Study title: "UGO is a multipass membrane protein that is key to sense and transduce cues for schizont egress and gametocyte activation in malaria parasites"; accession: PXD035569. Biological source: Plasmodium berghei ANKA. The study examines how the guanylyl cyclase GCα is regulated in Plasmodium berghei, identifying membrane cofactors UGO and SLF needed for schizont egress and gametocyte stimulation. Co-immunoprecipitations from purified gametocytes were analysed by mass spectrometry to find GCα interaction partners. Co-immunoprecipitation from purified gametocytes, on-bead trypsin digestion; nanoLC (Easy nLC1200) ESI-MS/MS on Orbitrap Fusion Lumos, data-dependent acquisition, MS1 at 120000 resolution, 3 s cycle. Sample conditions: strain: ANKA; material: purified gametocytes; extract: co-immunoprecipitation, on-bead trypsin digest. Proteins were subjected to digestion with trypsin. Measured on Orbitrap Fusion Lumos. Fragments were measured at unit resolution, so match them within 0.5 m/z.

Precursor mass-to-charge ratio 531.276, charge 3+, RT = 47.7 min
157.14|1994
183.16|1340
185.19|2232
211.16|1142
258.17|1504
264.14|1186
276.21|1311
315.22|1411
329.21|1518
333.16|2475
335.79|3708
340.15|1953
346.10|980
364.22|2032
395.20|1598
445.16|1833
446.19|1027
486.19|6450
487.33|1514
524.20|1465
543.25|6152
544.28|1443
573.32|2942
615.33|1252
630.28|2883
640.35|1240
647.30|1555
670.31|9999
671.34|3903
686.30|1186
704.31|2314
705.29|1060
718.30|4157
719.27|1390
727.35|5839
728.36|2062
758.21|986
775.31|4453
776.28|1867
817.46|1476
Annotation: {"276.21": "y2+", "486.19": "y4+", "573.32": "y5+", "670.31": "y6+", "335.79": "y6++", "817.46": "y7+", "524.20": "y10++", "346.10": "b2+", "445.16": "b3+", "704.31": "b6+", "775.31": "b7+", "686.30": "b6-H2O+", "487.33": "y4+ isotope", "671.34": "y6+ isotope", "705.29": "b6+ isotope", "776.28": "b7+ isotope"}
Candidate: [Carbamidomethyl]-C[Carbamidomethyl]KVTSAAFPSPIEK
Confidence in the match: 0.55
Not ruled out: C[Carbamidomethyl]K[Carbamidomethyl]VTSAAFPSPIEK, 0.15
The site of the modification is ambiguous.
Neutral mass: 1590.806 Da